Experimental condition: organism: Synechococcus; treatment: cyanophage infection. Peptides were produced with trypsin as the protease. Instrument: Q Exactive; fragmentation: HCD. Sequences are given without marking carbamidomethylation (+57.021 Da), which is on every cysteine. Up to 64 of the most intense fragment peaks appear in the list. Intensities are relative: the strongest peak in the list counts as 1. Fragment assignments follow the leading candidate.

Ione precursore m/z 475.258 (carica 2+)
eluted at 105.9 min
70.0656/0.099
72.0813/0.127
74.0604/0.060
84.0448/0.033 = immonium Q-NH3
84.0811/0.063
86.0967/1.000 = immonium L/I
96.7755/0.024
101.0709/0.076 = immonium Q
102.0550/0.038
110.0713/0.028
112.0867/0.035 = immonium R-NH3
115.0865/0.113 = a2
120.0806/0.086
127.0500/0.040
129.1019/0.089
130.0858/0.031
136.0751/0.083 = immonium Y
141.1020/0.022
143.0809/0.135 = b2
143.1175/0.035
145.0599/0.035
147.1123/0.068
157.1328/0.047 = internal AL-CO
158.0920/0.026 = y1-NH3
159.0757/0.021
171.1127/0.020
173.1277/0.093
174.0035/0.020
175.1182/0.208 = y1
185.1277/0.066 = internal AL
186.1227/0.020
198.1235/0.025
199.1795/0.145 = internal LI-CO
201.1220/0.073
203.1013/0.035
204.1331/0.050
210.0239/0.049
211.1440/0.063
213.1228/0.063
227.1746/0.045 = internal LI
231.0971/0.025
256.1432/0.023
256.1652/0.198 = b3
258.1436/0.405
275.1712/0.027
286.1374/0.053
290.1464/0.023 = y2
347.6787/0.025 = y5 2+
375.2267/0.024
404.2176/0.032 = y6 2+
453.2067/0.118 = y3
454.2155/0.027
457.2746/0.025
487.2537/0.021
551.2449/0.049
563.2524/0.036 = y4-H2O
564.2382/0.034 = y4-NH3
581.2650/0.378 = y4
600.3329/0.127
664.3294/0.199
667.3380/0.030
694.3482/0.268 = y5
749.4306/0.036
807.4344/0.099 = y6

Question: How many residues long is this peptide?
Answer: 8 residues long.

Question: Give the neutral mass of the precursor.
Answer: 948.501 Da, where the mass equals 2 times (m/z − 1.00728).

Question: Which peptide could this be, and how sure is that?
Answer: AALIQYDR
P(correct): 99%

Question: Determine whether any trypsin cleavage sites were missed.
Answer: Missed sites: 0.

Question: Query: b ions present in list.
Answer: b2 and b3.

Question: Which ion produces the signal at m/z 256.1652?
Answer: For m/z 256.1652, the assignment is b3: the first 3 residues (AAL), charge 1+.

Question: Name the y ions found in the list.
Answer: y1, y2, y3, y4, y5 and y6.